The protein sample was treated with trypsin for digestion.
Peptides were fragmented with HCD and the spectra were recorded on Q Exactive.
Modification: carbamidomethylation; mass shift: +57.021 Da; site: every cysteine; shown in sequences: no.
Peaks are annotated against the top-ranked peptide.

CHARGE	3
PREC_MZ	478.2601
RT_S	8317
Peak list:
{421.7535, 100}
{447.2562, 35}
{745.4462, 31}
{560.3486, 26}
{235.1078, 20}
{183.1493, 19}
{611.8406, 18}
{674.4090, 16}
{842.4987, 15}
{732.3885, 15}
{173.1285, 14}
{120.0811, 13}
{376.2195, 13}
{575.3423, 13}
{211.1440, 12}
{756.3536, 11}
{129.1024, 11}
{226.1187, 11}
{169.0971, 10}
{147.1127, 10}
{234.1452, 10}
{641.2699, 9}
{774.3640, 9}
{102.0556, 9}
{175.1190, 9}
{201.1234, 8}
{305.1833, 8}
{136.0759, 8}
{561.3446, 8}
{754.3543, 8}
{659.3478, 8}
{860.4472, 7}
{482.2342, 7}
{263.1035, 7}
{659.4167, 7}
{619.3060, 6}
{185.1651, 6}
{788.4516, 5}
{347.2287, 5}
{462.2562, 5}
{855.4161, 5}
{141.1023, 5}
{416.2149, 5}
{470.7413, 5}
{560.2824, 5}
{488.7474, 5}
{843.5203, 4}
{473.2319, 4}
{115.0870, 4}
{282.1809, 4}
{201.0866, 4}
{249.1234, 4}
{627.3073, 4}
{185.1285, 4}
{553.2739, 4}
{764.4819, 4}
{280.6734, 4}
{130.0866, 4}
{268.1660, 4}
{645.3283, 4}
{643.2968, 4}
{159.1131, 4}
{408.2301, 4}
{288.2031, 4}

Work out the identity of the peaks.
[(102.06, "imm E"), (129.10, "y1-H2O"), (130.09, "y1-NH3"), (147.11, "y1"), (234.15, "y2"), (280.67, "y6++"), (305.18, "y3"), (376.22, "y4"), (447.26, "y5"), (473.23, "b5"), (560.35, "y6"), (627.31, "b7-H2O"), (645.33, "b7"), (659.42, "y7"), (756.35, "b8-H2O"), (774.36, "b8"), (788.45, "y8"), (855.42, "b9-H2O")]

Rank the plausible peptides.
SGTQVTAEVIAAASK
Reliability: 99%
Apparently also in the isolation window: LPAVIDLSK, 2+, precursor 478.30. Ions: b2 211.14, b3 282.18, y3 347.23, y4 462.26, y5 575.34, y6 674.41, y7 745.45, y8 842.50